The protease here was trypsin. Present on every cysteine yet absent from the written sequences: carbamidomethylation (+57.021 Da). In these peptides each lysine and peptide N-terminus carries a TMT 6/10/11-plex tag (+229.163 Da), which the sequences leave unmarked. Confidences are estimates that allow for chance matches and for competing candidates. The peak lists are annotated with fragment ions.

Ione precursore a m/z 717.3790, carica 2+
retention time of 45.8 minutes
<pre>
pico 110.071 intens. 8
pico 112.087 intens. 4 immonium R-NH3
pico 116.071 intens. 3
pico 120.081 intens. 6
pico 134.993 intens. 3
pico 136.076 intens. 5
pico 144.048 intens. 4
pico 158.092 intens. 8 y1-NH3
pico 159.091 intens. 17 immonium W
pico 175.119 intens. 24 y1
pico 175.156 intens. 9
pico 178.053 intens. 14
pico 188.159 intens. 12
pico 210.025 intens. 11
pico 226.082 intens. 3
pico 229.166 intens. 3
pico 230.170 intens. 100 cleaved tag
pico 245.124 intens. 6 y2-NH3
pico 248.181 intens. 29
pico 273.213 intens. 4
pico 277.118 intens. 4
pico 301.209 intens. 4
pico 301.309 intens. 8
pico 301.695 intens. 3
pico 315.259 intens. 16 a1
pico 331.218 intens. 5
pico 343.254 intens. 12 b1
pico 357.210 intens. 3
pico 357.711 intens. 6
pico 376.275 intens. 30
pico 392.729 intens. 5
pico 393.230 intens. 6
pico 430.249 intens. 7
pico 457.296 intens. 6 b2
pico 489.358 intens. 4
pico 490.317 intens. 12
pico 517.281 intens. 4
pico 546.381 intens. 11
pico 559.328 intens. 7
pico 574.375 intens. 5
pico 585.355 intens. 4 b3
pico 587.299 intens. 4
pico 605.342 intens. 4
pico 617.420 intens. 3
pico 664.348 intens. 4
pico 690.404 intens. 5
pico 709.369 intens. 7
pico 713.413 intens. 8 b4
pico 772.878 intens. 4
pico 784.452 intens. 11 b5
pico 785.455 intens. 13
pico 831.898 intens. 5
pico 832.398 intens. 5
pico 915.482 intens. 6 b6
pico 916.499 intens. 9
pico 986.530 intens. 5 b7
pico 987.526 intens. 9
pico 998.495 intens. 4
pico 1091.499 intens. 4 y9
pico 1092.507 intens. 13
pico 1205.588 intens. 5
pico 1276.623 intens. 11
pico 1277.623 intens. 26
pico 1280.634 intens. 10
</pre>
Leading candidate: INQQAMAWSR
Probability correct: 99%
Runners-up: -
PTMs: only the fixed ones | Elemental formula: C59[13C]4H101N18[15N]O17S | Mass error: -0.9 ppm | Explained intensity: 38% | Bond coverage: 8 of 9 | Precursor neutral mass: 1432.743 Da | Order taken from the database: W8-S9